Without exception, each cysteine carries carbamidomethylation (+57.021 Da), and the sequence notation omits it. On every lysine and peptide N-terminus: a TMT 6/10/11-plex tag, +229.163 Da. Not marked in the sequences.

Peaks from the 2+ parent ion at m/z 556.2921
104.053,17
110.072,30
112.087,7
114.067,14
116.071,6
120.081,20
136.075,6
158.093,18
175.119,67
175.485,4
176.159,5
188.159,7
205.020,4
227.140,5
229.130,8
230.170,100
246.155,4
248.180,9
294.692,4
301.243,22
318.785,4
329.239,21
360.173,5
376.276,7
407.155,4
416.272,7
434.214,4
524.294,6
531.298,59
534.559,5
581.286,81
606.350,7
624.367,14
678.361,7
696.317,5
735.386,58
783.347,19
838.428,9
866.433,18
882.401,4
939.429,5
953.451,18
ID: VSDFGMAR - very high
PTMs: only the fixed ones
Formula: C45[13C]4H79N12[15N]O14S
Calculated mass: 1110.5695 Da
Mass error: +0.2 ppm
Explained intensity: 77%
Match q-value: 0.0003
Protein: Tyrosine-protein kinase Tec (TEC, P42680)
Species: Homo sapiens
Stretches of unproven order: none
Fragment matches:
* 104.053 = imm M
* 112.087 = imm R-NH3
* 120.081 = imm F
* 158.093 = y1-NH3+
* 175.119 = y1+
* 229.130 = y2-NH3+
* 230.170 = cleaved tag
* 246.155 = y2+
* 301.243 = a1+
* 329.239 = b1+
* 360.173 = y3-NH3+
* 407.155 = internal SDFG
* 416.272 = b2+
* 434.214 = y4+
* 531.298 = b3+
* 581.286 = y5+
* 678.361 = b4+
* 696.317 = y6+
* 735.386 = b5+
* 783.347 = y7+
* 838.428 = a6+
* 866.433 = b6+

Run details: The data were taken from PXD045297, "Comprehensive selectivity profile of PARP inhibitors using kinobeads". Sample source (organism): Homo sapiens. Recorded for this sample: material: lysate mix of HEK293, K-562, HepG2 cells and placenta; method: kinobeads pull-down, TMT labelled. Cleaved with trypsin.